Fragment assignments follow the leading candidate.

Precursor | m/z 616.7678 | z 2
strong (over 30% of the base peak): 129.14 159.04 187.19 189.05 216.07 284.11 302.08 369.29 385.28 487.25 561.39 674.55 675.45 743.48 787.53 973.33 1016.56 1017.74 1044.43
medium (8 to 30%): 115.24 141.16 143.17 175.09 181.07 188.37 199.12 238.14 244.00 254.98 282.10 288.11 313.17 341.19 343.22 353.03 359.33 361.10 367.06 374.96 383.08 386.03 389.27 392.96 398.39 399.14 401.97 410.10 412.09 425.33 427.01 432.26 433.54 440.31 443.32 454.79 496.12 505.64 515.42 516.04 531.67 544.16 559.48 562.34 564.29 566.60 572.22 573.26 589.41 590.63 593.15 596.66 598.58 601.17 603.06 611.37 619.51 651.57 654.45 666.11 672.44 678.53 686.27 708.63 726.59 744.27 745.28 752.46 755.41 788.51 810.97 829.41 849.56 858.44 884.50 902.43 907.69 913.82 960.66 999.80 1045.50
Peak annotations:
- 189.05: y2
- 187.19: b2
- 302.08: b3
- 399.14: b4
- 686.27: b7
- 902.43: b9
- 973.33: b10
- 1044.43: b11
- 313.17: y4-H2O
- 284.11: b3-H2O
- 159.04: a2
- 1045.50: b11 M+1
Assignment: DADPADTSEAAVA
Match confidence: very strong
Elemental formula: C49H77N13O24
Monoisotopic mass: 1231.5204 Da
Precursor error: +0.5 ppm
Share of listed intensity explained: 23%
Backbone bonds with an ion: 7 of 12
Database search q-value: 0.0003
Protein match: Small ribosomal subunit protein uS5 (rpsE, A9W4S3)
Protein's organism: Methylorubrum extorquens
Observed mass: 1231.521 Da

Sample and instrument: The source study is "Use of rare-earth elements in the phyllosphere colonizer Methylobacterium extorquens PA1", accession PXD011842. Organism of origin: Methylorubrum extorquens PA1. Experimental condition: strain: PA1; material: bacterial cells. Proteins were cut into peptides with trypsin. Instrument and fragmentation method: Orbitrap Fusion, HCD. Expect fragment mass errors of up to 0.5 m/z.